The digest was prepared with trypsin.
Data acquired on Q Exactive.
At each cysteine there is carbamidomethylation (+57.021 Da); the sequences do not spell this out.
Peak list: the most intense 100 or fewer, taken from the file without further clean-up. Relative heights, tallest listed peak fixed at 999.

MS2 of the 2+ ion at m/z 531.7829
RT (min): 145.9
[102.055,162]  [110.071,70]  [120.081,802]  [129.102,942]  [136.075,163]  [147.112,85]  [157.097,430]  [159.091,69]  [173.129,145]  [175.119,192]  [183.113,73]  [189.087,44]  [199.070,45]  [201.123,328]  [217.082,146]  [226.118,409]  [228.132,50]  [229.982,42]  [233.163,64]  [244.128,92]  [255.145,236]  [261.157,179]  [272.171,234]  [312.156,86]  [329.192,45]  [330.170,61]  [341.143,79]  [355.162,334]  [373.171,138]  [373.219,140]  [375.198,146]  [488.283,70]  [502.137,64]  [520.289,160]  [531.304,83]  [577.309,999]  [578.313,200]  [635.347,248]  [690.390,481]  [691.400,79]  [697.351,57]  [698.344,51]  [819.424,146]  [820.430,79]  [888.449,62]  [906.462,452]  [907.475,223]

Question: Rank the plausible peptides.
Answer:
1) (+43.01)-LSELGFTPR (confidence 90%)

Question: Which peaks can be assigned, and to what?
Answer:
ion	m/z
y1	175.119
y2	272.171
y3	373.219
y4	520.289
y5	577.309
y6	690.390
y7	819.424
y8	906.462
b1	157.097
b2	244.128
b3	373.171
b8	888.449
y2-NH3	255.145
b2-H2O	226.118
b3-H2O	355.162
a1	129.102
int(SE-CO)	189.087
int(SE-H2O)	199.070
int(SE)	217.082
imm. E	102.055
imm. F	120.081
y5 M+1	578.313
y7 M+1	820.430

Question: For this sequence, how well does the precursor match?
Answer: +0.6 ppm, based on a calculated m/z of 531.7826.

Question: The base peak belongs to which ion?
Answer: It is y5 at m/z 577.309: the last 5 residues (GFTPR), charge 1+.

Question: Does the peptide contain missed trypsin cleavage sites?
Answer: There are none.